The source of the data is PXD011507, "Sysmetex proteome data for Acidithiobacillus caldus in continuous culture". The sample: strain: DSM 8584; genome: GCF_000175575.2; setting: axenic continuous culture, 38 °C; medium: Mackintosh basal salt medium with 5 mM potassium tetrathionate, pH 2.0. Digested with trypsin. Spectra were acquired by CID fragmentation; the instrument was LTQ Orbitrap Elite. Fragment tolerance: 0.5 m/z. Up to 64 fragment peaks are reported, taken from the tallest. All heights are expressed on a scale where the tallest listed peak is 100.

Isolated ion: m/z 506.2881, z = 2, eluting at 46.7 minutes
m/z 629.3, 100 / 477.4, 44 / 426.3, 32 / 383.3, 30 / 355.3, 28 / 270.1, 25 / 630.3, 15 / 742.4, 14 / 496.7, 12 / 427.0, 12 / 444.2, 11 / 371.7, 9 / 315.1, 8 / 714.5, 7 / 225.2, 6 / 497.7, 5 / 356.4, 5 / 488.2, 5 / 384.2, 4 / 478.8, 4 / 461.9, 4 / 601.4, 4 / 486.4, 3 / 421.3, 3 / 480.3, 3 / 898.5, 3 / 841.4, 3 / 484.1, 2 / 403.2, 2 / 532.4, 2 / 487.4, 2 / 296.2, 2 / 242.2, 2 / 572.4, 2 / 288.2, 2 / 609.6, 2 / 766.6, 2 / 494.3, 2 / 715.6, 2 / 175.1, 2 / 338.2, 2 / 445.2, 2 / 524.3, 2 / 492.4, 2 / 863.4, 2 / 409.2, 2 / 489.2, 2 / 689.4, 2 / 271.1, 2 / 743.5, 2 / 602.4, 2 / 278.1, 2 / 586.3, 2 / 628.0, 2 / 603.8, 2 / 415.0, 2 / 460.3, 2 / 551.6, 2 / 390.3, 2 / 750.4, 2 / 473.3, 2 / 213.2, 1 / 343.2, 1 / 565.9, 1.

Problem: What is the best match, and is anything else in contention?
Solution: IGVLPEPMR (high)

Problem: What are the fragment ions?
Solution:
  175.1 y1
  242.2 a3
  270.1 b3
  288.2 y2-18
  315.1 y5(2+)
  355.3 a4
  371.7 y6(2+)
  383.3 b4
  384.2 b4 iso1
  403.2 y3
  421.3 y7(2+)
  480.3 b5
  629.3 y5
  630.3 y5 iso1
  742.4 y6
  743.5 y6 iso1
  841.4 y7
  898.5 y8

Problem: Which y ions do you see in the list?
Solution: y1, y3, y5, y6, y7 and y8.

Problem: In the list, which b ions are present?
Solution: b3, b4 and b5.

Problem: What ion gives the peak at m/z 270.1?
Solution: The peak at m/z 270.1 is b3: the first 3 residues (IGV), charge 1+.